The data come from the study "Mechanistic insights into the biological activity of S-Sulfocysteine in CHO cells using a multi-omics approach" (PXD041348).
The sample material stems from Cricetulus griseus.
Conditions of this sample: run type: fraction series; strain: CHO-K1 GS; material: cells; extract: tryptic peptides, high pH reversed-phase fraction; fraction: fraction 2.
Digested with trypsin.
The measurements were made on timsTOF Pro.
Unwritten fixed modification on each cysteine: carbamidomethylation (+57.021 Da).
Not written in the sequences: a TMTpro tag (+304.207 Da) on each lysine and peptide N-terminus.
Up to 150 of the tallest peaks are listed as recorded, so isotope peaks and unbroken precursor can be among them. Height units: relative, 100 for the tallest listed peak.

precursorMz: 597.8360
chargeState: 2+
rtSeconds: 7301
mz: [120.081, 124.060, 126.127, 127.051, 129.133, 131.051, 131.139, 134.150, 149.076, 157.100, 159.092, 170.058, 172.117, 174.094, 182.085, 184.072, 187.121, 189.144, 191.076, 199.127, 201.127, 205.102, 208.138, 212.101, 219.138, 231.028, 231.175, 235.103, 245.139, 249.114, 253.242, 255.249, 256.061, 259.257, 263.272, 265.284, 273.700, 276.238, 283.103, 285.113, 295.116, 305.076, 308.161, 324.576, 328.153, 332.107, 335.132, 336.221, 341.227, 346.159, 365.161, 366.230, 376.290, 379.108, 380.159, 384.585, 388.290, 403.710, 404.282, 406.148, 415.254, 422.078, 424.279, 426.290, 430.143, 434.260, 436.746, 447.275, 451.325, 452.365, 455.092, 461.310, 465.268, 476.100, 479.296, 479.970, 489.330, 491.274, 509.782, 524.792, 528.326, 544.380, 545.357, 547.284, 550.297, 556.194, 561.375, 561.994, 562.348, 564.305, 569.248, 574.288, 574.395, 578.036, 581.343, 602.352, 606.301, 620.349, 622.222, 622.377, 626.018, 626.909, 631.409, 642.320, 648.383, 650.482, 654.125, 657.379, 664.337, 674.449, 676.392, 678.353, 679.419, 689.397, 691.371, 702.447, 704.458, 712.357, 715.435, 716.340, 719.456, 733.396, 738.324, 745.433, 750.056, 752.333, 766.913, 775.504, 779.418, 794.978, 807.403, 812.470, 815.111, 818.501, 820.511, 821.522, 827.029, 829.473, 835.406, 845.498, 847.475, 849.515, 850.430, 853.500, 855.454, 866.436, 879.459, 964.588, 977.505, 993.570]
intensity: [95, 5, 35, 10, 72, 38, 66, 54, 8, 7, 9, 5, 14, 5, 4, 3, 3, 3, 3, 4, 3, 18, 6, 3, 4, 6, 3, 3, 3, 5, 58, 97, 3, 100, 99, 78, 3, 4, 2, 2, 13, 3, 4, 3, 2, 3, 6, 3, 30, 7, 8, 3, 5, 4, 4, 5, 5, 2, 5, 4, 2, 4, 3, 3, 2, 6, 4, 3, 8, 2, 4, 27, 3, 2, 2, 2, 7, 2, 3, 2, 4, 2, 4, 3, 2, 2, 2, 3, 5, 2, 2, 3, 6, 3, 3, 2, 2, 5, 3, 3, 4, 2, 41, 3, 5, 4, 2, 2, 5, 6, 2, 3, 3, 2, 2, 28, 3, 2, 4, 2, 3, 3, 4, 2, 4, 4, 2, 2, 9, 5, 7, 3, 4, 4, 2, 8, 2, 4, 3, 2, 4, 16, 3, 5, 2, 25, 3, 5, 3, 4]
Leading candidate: VGIGAFPTE
Estimated confidence: toss-up
Interpreted peaks:
120.08 → imm. F
126.13 → reporter ion
129.13 → reporter ion
131.14 → reporter ion
134.15 → reporter ion
328.15 → y3-H2O
346.16 → y3
376.29 → a1
404.28 → b1
461.31 → b2
574.40 → b3
631.41 → b4
674.45 → a5
702.45 → b5
821.52 → a6
849.52 → b6